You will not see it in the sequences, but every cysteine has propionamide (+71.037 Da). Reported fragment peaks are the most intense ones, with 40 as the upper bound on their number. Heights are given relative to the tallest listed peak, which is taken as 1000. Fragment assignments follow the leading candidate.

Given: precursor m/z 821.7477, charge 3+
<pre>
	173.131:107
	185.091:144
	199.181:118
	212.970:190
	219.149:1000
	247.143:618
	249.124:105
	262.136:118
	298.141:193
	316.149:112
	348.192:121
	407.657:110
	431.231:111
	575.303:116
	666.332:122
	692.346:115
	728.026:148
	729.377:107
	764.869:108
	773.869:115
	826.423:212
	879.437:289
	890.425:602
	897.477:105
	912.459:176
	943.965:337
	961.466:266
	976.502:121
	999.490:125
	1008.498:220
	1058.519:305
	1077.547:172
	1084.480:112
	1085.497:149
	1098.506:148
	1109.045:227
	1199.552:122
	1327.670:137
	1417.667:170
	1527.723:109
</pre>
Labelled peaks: y2 +DK (262.14), y5 +LEA (575.30), y8 +PAM(ox) (890.43), y9 +A (961.47), y10 +H (1098.51), y11 +T (1199.55), y13 +AF (1417.67), y16^2+ +LVQ (879.44), y17^2+ +E (943.97), y19^2+ +TQ (1058.52), y20^2+ +T (1109.05), b2 +VF (247.14), b3 +T (348.19), y3-NH3 (316.15), y7-CH4SO (729.38), y8-CH4SO (826.42), y14-H2O (1527.72), y14-NH3^2+ (764.87), y18-NH3^2+ (999.49), b4-H2O (431.23), a2 (219.15), FT internal (249.12)
Sequence: VFTTQELVQAFTHAPAM(ox)LEADK
Est. probability: 99%
Not ruled out: -
PTMs: oxidation on M17 | Theoretical neutral mass: 2462.2152 Da | Explained intensity: 68% | Bond coverage: 11 of 21 | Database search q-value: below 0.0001 | Source protein: Activator of 90 kDa heat shock protein ATPase homolog 1 (AHSA1, Q3T0G3) | Protein positions: 225-246 | Organism: Bos taurus | Observed mass: 2462.221 Da | Order not shown by the fragments: V1-F2, T4-Q5, L7-Q9, A10-F11, P15-M17, L18-A20, D21-K22

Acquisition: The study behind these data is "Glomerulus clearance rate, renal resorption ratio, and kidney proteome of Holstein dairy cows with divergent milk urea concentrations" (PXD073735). Organism of origin: Bos taurus. Sample conditions: strain: German Holstein; material: kidney cortex and medulla; medium: total mixed ration, 15% crude protein. Proteins were digested with trypsin. Acquired on Q Exactive HF.